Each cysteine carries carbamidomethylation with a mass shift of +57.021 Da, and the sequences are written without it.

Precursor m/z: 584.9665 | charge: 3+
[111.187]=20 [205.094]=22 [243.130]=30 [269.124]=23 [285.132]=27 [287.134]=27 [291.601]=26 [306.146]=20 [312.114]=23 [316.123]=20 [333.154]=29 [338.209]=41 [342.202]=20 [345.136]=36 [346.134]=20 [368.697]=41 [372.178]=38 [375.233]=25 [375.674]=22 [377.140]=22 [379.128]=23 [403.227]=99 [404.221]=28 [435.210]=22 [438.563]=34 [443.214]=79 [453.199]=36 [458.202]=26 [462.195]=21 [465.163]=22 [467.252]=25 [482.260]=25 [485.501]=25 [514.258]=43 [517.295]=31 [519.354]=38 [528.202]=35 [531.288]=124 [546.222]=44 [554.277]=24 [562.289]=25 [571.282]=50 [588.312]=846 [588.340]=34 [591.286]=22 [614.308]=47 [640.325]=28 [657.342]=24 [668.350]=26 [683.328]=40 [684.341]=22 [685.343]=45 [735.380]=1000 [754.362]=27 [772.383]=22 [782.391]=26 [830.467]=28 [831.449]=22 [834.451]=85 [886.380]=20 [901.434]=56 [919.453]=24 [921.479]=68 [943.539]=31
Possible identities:
#1 ELLEEAFSVFGQVER | very high
Formula: C79H121N19O26
Calculated mass: 1751.8730 Da
Intensity explained: 70%
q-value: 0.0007
Source protein: Non-POU domain-containing octamer-binding protein (NONO, Q15233)
Protein positions: 162-176
Measured neutral mass: 1751.878 Da
Order taken from the database: E1-L2, L3-E5, V13-R15
Interpreted peaks: 403.227 = y3, 531.288 = y4, 588.312 = y5, 735.380 = y6, 834.451 = y7, 921.479 = y8, 243.130 = b2, 614.308 = b5, 685.343 = b6, 919.453 = b8, 287.134 = y2-NH3, 514.258 = y4-NH3, 571.282 = y5-NH3, 338.209 = b3-H2O, 467.252 = b4-H2O, 901.434 = b8-H2O, 306.146 = internal AFS, 333.154 = internal FGQ, 372.178 = internal LEE, 443.214 = internal LEEA

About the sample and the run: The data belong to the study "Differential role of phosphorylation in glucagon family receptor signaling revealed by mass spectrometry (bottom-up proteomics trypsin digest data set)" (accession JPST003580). Sample origin: Homo sapiens. Experimental condition: strain: FreeStyle 293-F; material: cells; treatment: biotinylated GCGR antagonist; dose: 1 µM; time: 10 min. The proteins had been digested by trypsin.